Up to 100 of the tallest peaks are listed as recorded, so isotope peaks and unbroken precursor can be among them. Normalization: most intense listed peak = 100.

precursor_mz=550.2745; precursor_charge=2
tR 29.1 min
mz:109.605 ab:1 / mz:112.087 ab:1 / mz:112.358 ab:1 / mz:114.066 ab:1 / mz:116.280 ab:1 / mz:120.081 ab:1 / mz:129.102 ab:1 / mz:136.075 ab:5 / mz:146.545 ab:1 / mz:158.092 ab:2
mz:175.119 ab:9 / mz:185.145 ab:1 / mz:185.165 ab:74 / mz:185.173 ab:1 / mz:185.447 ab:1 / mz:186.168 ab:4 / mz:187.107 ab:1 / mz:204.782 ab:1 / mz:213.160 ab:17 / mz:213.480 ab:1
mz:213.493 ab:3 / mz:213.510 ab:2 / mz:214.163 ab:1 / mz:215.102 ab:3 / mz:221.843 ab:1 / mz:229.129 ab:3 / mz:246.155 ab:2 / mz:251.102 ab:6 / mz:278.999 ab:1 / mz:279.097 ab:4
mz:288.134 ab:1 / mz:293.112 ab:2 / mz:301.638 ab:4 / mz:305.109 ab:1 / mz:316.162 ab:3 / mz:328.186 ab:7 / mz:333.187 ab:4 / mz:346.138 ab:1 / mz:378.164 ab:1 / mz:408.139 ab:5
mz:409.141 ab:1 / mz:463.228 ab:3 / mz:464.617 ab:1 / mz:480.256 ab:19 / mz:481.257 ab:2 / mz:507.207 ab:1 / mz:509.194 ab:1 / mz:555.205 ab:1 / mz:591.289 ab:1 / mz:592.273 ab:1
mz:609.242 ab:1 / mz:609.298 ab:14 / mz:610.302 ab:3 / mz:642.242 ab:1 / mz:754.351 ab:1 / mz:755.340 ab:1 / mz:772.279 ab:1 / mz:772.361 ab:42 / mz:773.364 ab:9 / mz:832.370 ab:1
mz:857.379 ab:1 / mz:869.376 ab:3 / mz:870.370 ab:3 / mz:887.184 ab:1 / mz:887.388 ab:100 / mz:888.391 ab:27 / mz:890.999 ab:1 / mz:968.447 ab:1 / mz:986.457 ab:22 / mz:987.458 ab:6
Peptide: IVDYEFSAR 99%
Modifications: none
Formula: C50H74N12O16
Theoretical neutral mass: 1098.5346 Da
Intensity explained: 93%
Bonds covered: 8 of 8
Neutral mass: 1098.534 Da
Residues whose order the peaks leave open: none
Annotated peaks: 887.388 y7; 185.165 a2; 772.361 y6; 888.391 y7 isotope; 986.457 y8; 480.256 y4; 213.160 b2; 609.298 y5; 773.364 y6 isotope; 175.119 y1; 328.186 b3; 251.102 int(DY-CO); 987.458 y8 isotope; 408.139 int(DYE); 136.075 Y immonium; 333.187 y3; 186.168 a2 isotope; 279.097 int(DY); 869.376 y7-H2O; 463.228 y4-NH3; 316.162 y3-NH3; 229.129 y2-NH3; 610.302 y5 isotope; 215.102 int(VD); 293.112 int(YE); 158.092 y1-NH3; 481.257 y4 isotope; 246.155 y2; 592.273 y5-NH3; 187.107 int(VD-CO); 754.351 y6-H2O; 968.447 y8-H2O; 591.289 y5-H2O; 409.141 int(DYE) isotope; 555.205 int(DYEF); 112.087 R-NH3 immonium; 378.164 int(VDY); 120.081 F immonium; 755.340 y6-NH3; 507.207 int(VDYE)

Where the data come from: Biological source: Xenopus laevis. Sample details: material: calvaria bone (frontoparietal); time: stage NF60 (metamorphic tadpole). The digestion used trypsin. Instrument = Q Exactive HF-X; fragmentation = HCD.